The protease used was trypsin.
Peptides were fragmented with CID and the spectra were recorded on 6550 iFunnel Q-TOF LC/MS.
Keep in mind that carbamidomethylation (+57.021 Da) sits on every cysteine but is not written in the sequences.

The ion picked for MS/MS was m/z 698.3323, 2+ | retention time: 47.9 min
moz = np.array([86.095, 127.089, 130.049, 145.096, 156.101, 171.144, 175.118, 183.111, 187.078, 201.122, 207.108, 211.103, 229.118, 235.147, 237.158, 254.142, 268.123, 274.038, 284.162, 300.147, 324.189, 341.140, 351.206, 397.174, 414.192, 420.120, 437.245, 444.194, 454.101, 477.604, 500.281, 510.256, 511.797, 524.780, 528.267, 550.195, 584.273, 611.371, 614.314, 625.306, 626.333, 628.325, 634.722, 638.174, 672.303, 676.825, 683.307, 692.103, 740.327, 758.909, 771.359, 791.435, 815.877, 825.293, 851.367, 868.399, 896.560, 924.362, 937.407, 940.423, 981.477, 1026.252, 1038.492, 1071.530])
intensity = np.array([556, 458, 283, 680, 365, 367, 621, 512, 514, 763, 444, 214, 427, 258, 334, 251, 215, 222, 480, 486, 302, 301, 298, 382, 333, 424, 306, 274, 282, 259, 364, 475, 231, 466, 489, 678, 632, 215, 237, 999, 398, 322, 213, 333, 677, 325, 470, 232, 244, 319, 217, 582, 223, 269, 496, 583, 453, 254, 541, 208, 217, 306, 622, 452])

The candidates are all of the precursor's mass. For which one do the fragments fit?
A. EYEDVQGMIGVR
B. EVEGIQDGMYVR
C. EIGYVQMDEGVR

Answer: B

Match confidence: 99%
Peak assignments: 86.095 is immonium L/I, 175.118 is y1, 201.122 is a2, 211.103 is b2-H2O, 229.118 is b2, 397.174 is b4-H2O, 414.192 is internal GIQD, 437.245 is y3, 510.256 is b5-H2O, 528.267 is b5, 584.273 is y10++, 625.306 is y5, 740.327 is y6, 771.359 is b7, 851.367 is y7-NH3, 868.399 is y7, 981.477 is y8, 1038.492 is y9